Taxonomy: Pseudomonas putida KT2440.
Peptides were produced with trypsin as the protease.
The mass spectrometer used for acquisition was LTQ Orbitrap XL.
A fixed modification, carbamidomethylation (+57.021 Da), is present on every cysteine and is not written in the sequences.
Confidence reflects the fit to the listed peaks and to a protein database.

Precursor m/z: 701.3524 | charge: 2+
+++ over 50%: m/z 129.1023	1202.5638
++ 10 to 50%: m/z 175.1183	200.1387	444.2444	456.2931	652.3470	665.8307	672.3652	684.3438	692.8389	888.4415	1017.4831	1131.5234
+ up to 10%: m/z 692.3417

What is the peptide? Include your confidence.
AKANESESEPLAR
Confidence in the match: 0.99

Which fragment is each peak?
175.1183 is y1 | 200.1387 is b2 | 456.2931 is y4 | 665.8307 is y12++ | 672.3652 is y6 | 692.3417 is precursor-H2O++ | 692.8389 is precursor-NH3++ | 888.4415 is y8 | 1017.4831 is y9 | 1131.5234 is y10 | 1202.5638 is y11